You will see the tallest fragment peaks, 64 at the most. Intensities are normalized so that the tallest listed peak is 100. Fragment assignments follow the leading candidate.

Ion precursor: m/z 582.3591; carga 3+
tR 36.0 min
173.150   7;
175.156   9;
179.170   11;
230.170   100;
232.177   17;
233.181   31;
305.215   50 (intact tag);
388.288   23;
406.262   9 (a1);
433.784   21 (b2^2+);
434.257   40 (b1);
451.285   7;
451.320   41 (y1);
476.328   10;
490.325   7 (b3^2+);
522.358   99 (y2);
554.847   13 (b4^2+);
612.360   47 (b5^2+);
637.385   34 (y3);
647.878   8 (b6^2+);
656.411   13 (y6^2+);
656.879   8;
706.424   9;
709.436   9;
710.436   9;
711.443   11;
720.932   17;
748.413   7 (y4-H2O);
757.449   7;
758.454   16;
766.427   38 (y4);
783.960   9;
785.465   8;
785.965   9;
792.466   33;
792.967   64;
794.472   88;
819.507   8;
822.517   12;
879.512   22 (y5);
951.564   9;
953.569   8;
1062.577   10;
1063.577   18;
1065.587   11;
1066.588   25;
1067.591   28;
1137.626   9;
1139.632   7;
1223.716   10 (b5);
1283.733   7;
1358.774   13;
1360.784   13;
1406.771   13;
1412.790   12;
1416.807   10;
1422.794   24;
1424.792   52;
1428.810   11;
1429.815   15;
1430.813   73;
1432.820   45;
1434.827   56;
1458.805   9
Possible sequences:
1. [+304.2071]-EK[+304.2071]IEDAK[+304.2071] - 0.99
Formula: C59[13C]21H136N12[15N]6O23
Theoretical neutral mass: 1744.0552 Da
Share of listed intensity explained: 31%
Cleavages seen: 6 of 6
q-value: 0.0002
Protein's organism: Homo sapiens
Measured neutral mass: 1744.055 Da
Stretches of unproven order: none

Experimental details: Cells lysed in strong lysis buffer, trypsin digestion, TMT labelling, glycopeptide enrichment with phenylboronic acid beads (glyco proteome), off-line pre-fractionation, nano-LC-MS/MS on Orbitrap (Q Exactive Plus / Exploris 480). Experimental condition: organism: Homo sapiens; influenza A virus; strain: A549; material: cells; fraction: F14. Proteolysis was carried out with trypsin. These are HCD spectra.